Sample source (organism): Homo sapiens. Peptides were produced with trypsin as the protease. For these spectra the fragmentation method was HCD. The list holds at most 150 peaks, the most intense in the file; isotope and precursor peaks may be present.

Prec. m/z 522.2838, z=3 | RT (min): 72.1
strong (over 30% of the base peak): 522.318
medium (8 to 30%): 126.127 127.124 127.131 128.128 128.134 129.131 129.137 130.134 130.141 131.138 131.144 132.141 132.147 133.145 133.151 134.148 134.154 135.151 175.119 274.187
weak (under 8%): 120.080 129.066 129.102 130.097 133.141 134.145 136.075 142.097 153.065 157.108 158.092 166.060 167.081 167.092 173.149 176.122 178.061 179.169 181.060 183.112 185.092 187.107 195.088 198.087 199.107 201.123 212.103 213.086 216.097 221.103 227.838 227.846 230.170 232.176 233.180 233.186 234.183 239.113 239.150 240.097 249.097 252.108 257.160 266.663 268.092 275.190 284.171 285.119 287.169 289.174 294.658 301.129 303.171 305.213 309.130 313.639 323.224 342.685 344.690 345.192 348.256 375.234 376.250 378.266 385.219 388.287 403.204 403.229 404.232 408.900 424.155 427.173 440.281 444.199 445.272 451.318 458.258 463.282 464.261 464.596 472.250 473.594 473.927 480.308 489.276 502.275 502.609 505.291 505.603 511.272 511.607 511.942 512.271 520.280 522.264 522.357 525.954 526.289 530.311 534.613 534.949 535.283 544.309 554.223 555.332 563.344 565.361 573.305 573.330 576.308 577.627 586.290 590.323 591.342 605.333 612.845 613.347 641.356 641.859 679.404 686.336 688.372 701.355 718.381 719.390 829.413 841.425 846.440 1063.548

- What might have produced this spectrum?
  [TMTpro]-ASQQQQTNSIR
Assignment confidence: high
Competing matches: n/a

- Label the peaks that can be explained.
  126.127 tag reporter, 127.124 tag reporter, 127.131 tag reporter, 128.128 tag reporter, 128.134 tag reporter, 129.131 tag reporter, 129.137 tag reporter, 130.134 tag reporter, 130.141 tag reporter, 131.138 tag reporter, 131.144 tag reporter, 132.141 tag reporter, 132.147 tag reporter, 133.141 tag reporter, 133.145 tag reporter, 133.151 tag reporter, 134.145 tag reporter, 134.148 tag reporter, 134.154 tag reporter, 135.151 tag reporter, 157.108 y1-H2O, 158.092 y1-NH3, 175.119 y1, 176.122 y1 isotope, 305.213 intact tag, 348.256 a1, 375.234 y3, 376.250 b1, 445.272 b2-H2O, 463.282 b2, 472.250 y4-NH3, 489.276 y4, 563.344 a3, 573.330 b3-H2O, 586.290 y10-H2O^2+, 590.323 y5, 591.342 b3, 701.355 y6-NH3, 718.381 y6, 719.390 y6 isotope, 829.413 y7-NH3, 846.440 y7

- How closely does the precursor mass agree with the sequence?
  Expected m/z 522.2836; deviation +0.4 ppm.

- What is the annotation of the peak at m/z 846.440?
  Ion y7 is the peak at m/z 846.440: the last 7 residues (QQTNSIR), charge 1+.

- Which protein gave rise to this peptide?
  Nibrin (NBN, O60934), residues 446 to 456.

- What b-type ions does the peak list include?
  b1, b2 and b3.